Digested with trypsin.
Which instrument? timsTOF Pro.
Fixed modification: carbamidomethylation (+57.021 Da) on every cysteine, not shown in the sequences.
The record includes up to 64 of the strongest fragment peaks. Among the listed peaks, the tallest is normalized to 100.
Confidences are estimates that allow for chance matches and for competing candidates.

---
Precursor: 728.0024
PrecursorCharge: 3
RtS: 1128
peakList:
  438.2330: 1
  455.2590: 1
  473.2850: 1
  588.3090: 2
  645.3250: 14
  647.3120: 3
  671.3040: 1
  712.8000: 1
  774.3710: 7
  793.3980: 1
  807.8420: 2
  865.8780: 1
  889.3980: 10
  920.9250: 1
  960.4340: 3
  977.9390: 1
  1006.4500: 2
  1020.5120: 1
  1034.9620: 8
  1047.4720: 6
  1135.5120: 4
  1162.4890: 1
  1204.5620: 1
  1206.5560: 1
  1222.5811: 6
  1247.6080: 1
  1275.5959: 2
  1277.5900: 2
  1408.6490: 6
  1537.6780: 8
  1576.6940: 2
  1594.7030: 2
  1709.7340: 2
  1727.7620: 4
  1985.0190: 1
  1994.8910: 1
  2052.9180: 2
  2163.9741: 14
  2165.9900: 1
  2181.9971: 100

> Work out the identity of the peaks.
y4: 473.2850
y5 +D: 588.3090
y6 +G: 645.3250
y7 +E: 774.3710
y8 +D: 889.3980
y9 +A: 960.4340
y10 +S: 1047.4720
y11 +D: 1162.4890
y12 +L: 1275.5959
y17: 1727.7620
y18++ +L: 920.9250
y19++ +N: 977.9390
y20++ +G: 1006.4500
y20+++: 671.3040
y21++ +G: 1034.9620
b5: 455.2590
b8 +NSH: 793.3980
b11 +GGL: 1020.5120
b13 +DS: 1222.5811
b14++ +A: 647.3120
b15 +D: 1408.6490
b16 +E: 1537.6780
b17 +G: 1594.7030
b18 +D: 1709.7340
y20-NH3: 1994.8910
b5-NH3: 438.2330
b13-H2O: 1204.5620
b17-H2O: 1576.6940
precursor: 2181.9971

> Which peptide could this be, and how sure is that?
LGGNLNSHGGLDSADEGDINAR
ID confidence: 99%
Other candidates: -